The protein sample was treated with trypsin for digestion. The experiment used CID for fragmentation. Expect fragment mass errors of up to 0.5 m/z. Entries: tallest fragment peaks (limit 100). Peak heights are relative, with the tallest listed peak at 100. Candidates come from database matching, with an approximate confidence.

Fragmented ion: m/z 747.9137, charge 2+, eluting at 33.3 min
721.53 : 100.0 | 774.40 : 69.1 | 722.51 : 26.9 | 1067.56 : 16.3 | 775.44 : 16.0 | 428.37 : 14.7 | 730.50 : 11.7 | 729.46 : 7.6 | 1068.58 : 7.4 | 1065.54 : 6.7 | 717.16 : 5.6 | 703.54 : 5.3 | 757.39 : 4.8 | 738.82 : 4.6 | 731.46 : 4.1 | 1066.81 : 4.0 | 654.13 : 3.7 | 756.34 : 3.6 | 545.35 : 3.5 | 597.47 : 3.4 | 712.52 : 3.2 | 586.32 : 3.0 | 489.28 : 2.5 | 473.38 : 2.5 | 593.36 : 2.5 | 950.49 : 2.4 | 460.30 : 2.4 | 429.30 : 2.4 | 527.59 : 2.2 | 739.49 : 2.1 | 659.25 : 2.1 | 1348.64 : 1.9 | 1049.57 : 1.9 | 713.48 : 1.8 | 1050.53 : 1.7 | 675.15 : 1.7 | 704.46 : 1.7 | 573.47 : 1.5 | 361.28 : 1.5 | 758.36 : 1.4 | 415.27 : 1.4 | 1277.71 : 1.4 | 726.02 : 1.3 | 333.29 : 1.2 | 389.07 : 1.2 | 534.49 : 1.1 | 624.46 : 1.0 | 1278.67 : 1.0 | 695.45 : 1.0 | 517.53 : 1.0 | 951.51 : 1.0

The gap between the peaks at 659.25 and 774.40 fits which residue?
The distance between the peaks is 115.15, which fits the residue mass of aspartate (D), 115.03.

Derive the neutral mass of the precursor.
The m/z less the proton mass (1.00728), all multiplied by 2, is 1493.813 Da.

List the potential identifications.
{"TSLKDNDPPVPLAK": "high"}

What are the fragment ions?
428.37 is y4 | 527.59 is y5 | 624.46 is y6 | 721.53 is y7 | 1065.54 is y10 | 597.47 is y11 2+ | 654.13 is y12 2+ | 545.35 is b5 | 659.25 is b6 | 774.40 is b7 | 1067.56 is b10 | 1277.71 is b12 | 703.54 is y7-H2O | 756.34 is b7-H2O | 757.39 is b7-NH3 | 1049.57 is b10-H2O | 429.30 is y4 M+1 | 722.51 is y7 M+1 | 758.36 is b7-NH3 M+1 | 775.44 is b7 M+1 | 1068.58 is b10 M+1 | 1278.67 is b12 M+1

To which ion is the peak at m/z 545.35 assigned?
The annotation at m/z 545.35 is b5, which stands for the first 5 residues (TSLKD), charge 1+.

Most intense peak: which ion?
The ion observed at m/z 721.53 is y7. It represents the last 7 residues (PPVPLAK), charge 1+.